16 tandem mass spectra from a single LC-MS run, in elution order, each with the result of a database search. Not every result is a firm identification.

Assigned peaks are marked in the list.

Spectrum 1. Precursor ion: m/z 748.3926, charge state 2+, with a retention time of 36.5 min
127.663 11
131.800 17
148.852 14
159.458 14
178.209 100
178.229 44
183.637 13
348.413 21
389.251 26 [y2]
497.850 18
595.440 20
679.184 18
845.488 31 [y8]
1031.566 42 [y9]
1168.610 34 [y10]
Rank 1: AQQHWGSGVGVK[GG]K (confidence 0.75); or AQQHWGSGVGVKK[GG] (confidence 0.10)
The peaks do not settle the modification site.

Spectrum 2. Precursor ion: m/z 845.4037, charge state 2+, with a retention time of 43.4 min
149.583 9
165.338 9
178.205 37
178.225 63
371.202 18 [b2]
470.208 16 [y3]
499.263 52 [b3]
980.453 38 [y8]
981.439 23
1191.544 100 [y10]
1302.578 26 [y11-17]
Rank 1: K[GG]QQPNPGNELC[Carbamidomethyl]YK (confidence 0.90)

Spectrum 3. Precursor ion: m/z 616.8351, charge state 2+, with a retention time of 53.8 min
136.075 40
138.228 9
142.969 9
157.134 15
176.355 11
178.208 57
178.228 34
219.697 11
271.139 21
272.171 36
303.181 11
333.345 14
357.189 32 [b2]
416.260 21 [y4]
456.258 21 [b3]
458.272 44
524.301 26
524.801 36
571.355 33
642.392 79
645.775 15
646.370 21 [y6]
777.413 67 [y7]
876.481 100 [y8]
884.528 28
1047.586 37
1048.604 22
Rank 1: NK[GG]VMMVALGR (confidence 0.90)

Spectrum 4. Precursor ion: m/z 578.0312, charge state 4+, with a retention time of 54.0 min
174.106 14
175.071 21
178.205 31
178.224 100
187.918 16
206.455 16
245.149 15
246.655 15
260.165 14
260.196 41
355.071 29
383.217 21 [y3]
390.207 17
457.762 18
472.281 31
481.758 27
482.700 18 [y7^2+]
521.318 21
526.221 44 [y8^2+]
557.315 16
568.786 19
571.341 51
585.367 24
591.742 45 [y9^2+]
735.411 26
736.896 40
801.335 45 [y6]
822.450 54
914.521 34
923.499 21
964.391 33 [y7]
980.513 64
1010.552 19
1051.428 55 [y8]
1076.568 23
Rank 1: IKVSK[GG]ASADLMSYC[Carbamidomethyl]EEHAR (confidence 0.45); or IK[GG]VSKASADLMSYC[Carbamidomethyl]EEHAR (confidence 0.45)
The peaks do not settle the modification site.

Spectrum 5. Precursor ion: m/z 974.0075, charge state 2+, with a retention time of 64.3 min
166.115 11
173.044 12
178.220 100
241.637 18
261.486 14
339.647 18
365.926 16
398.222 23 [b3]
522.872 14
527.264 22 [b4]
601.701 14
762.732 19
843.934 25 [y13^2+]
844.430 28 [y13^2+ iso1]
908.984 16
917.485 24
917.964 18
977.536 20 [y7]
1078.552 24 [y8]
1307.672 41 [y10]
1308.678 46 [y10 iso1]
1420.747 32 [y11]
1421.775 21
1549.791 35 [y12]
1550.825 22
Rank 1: IFHELTQTDK[GG]ALFNR (confidence 0.90)

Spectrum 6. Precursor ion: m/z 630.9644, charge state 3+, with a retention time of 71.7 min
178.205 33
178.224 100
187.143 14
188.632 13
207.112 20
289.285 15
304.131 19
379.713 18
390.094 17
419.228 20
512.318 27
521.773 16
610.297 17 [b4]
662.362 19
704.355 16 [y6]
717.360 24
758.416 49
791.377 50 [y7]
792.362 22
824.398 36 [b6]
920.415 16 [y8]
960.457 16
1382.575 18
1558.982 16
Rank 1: K[GG]FGYVDFESAEDLEK (confidence 0.90)

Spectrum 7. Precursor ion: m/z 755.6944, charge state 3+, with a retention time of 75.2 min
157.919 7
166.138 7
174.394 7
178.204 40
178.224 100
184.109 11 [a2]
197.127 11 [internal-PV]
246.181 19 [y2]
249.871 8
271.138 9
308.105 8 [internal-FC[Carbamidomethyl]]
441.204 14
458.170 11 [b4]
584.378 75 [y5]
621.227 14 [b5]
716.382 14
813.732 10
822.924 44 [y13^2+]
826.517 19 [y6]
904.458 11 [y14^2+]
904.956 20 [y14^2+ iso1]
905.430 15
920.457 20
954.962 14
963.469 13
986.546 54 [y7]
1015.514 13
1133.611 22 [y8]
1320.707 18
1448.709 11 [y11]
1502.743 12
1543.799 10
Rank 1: NPMDYPVEDAFC[Carbamidomethyl]K[GG]PQLVK (confidence 0.90)

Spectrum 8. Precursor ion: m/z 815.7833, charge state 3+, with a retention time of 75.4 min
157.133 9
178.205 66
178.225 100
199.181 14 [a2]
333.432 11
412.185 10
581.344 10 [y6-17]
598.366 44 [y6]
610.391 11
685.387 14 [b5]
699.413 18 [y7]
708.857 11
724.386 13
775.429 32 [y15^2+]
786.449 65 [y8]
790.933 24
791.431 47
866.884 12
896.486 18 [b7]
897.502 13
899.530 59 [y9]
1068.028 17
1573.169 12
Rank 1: LLSK[GG]EPNPPIDEVISTPGVVAR (confidence 0.90)

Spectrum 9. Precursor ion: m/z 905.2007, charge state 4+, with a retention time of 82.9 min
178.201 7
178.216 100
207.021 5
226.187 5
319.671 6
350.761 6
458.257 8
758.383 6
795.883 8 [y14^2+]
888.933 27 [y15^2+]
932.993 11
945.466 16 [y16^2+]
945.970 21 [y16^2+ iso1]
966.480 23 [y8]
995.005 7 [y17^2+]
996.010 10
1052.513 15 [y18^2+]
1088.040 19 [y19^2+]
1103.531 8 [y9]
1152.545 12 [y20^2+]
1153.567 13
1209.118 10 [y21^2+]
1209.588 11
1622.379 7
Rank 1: LK[GG]EKATQC[Carbamidomethyl]QLEADVLWSDVVSHPPEGPWQR (confidence 0.45); or LKEK[GG]ATQC[Carbamidomethyl]QLEADVLWSDVVSHPPEGPWQR (confidence 0.45)
The peaks do not settle the modification site.

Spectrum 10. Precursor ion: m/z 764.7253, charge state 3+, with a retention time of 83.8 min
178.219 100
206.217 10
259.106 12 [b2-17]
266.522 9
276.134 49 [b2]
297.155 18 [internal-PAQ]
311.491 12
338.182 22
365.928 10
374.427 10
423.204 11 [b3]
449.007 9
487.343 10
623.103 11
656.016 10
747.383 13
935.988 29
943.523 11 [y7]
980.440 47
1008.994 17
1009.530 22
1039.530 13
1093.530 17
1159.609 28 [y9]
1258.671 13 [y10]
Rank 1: FQFPAQVTDVSENAK[GG]DLIR (confidence 0.90)

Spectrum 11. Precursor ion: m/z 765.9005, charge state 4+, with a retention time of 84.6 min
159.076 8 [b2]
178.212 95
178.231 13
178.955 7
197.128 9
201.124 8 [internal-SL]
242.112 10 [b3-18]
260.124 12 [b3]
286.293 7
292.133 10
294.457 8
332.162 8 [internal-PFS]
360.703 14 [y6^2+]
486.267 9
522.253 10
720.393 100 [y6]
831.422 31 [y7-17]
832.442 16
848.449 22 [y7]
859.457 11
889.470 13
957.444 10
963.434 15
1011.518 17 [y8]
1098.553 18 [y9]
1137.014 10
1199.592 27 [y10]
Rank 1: SATLETKPESK[GG]YVSLITSYQPFSLEK (confidence 0.45); or SATLETK[GG]PESKYVSLITSYQPFSLEK (confidence 0.45)
The peaks do not settle the modification site.

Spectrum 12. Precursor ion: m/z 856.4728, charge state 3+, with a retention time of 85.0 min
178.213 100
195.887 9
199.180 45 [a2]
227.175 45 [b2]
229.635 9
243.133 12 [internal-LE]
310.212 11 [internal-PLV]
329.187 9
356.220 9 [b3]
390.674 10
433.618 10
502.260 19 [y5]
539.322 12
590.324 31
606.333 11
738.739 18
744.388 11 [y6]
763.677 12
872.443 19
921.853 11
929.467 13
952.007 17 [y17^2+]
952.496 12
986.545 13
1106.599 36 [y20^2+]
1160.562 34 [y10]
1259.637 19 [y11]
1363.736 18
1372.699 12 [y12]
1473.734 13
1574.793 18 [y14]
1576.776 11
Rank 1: LLEPLVTQVTTLVNTNSK[GG]GPSNK (confidence 0.90)

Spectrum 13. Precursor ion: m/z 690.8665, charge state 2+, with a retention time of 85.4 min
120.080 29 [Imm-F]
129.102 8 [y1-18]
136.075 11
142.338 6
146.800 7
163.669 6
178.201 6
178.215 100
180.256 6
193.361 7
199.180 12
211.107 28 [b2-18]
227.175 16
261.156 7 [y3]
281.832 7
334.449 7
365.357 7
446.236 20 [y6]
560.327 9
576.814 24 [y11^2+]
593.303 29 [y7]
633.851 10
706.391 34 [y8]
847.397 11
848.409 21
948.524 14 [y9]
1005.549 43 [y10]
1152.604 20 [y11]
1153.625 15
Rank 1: [Acetyl]-SVFGK[GG]LFGAGGGK (confidence 0.99)

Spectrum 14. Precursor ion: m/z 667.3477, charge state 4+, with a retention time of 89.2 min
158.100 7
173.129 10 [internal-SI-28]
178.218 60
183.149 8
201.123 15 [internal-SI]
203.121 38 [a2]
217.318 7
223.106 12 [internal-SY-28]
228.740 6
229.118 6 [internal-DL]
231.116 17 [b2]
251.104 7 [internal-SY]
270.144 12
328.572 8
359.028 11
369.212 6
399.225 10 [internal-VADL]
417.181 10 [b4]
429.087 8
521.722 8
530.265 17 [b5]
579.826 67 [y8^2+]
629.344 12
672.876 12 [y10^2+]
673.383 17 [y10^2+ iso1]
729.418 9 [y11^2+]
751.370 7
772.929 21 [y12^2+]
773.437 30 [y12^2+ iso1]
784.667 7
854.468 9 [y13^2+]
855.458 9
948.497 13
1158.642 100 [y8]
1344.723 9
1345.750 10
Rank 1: MVADLVENSYSISVPIFK[GG]QFHK (confidence 0.85)

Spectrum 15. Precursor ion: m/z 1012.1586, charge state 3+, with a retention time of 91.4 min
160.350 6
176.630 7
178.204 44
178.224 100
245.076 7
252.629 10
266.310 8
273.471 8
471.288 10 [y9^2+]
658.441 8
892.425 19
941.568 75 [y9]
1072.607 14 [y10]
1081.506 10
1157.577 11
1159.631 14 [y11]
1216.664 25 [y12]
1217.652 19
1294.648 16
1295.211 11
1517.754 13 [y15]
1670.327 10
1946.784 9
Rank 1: LK[GG]LEQDMTTVDEGDEGSMPADIATLLK (confidence 0.60)

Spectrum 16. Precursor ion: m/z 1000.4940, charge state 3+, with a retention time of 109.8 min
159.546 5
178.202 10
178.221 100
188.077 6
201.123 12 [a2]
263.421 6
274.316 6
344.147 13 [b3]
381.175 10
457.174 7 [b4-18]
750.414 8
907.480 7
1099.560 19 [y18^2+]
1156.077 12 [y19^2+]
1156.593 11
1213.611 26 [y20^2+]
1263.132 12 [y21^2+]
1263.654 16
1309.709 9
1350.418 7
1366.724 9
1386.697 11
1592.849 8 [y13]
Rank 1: EVDMVDITEDFLVQAK[GG]TYLGEEGKR (confidence 0.50); or EVDMVDITEDFLVQAKTYLGEEGK[GG]R (confidence 0.40)
The peaks do not settle the modification site.

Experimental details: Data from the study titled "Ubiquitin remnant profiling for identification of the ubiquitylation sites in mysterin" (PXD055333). Source organism: Homo sapiens. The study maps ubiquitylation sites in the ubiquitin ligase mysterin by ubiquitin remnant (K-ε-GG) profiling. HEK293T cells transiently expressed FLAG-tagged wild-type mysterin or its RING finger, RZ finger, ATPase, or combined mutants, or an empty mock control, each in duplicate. Experimental condition: strain: HEK293T; material: cells; genotype: mysterin RING finger mutant (H4014N) overexpression; extract: K-ε-GG ubiquitin remnant peptide enrichment. Protease: trypsin. Recorded with HCD fragmentation (instrument: Orbitrap Fusion Lumos).